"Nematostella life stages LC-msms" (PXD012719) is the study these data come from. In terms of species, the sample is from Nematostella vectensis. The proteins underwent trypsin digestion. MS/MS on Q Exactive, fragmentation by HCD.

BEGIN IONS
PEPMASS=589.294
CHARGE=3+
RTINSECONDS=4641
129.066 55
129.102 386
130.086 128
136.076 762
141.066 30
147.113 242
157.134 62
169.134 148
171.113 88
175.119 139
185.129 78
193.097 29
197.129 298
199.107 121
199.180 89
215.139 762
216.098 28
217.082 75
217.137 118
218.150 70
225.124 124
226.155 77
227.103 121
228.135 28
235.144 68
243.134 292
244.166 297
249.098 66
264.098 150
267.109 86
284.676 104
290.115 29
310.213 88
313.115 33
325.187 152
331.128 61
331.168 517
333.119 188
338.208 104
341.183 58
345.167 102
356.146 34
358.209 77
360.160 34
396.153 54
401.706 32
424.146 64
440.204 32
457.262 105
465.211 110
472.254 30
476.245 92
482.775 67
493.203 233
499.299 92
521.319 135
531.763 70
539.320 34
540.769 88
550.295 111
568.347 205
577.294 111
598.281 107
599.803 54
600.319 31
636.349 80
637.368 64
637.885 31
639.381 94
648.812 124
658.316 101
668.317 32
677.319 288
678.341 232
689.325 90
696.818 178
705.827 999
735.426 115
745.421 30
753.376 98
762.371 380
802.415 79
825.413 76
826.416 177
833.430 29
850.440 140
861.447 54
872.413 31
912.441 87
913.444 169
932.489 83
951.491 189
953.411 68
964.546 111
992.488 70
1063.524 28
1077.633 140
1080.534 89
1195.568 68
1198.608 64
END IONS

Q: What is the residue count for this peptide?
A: The peptide has 16 residues.

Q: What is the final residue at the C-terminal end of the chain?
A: K = lysine.

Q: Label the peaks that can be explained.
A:
705.827	y13++
215.139	a2+
129.102	y1-H2O+
762.371	y14++
243.134	b2+
677.319	y12++
147.113	y1+
951.491	y8+
696.818	y13-H2O++
850.440	y7+
521.319	y4+
130.086	y1-NH3+
225.124	b2-H2O+
648.812	y11++
598.281	y10++
338.208	b3-H2O+
476.245	y8++
1080.534	y9+
540.769	y9++
636.349	y5+
531.763	y9-H2O++
218.150	y2+
1195.568	y10+
668.317	b7-H2O+
216.098	internal GGT
228.135	internal LGG

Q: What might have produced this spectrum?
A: ELLGGTDETDVDRFAK (0.99)

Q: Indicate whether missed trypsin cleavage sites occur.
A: Missed sites: 1, after R13.

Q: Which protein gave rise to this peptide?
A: Glucosidase 2 subunit beta (NEMVEDRAFT_v1g245724, A7SJQ2), residues 260 to 275.